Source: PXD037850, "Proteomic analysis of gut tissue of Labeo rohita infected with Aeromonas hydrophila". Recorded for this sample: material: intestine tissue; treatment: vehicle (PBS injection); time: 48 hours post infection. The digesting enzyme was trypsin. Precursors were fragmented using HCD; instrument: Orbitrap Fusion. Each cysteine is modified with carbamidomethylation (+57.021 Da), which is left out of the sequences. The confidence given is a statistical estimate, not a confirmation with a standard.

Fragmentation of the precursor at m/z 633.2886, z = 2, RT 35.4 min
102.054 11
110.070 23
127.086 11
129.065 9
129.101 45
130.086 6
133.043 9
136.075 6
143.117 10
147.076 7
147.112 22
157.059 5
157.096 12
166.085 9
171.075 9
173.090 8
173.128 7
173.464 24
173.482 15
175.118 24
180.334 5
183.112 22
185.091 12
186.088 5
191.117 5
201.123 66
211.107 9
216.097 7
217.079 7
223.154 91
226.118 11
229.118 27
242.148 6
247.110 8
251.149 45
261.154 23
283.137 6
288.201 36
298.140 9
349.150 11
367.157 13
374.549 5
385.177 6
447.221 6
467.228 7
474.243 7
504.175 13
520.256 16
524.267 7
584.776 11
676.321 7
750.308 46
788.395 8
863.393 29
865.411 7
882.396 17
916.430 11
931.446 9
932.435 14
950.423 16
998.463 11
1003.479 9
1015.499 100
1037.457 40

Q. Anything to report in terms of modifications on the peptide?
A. The answer is no.

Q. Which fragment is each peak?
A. y1 +K 147.112; y2 +N 261.154; y4 +CV 520.256; y6 +DD 750.308; y7 +I 863.393; y8 +S 950.423; y9 +S 1037.457; b2 +EV 229.118; y1-H2O 129.101; y1-NH3 130.086; b2-H2O 211.107; b3-H2O 298.140; b4-H2O 385.177; a1 102.054; a2 201.123; int(IDDC) 504.175; imm. C(cam) 133.043

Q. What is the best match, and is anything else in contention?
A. EVSSIDDCVNK 0.99

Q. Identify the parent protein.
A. Epidermal growth factor receptor kinase substrate 8-like protein 3 (H4Q32_007309, A0ABQ8MGG2), residues 66 to 76 (other genes whose proteins hold it: 2).